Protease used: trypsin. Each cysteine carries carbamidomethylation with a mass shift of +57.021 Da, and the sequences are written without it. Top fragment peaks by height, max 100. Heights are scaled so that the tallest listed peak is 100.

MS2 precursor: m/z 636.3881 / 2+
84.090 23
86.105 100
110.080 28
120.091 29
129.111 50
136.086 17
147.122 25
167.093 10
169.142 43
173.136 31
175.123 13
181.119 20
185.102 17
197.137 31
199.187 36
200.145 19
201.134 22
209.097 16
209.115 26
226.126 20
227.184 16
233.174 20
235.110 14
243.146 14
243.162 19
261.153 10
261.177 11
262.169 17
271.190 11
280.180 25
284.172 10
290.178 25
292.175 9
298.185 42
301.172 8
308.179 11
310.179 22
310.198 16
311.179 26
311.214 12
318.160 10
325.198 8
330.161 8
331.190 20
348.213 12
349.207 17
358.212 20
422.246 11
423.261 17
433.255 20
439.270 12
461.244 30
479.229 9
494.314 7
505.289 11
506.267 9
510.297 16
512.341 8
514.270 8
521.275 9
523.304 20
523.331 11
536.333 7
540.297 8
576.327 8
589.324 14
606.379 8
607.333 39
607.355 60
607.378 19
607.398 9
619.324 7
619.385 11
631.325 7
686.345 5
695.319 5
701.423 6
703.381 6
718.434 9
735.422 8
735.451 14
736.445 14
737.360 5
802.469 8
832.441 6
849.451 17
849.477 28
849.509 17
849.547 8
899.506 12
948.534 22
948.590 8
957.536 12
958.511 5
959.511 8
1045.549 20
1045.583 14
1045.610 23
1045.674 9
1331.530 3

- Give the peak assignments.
  310.179	y2
423.261	y3
510.297	y4
523.304	y9^2
589.324	y5-H2O
607.355	y5
735.451	y6
832.441	y7-NH3
849.477	y7
849.509	b8
948.534	y8
1045.610	y9

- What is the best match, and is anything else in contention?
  {"LLPVNKPSLYK": "99%"}

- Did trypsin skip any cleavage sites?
  No, none.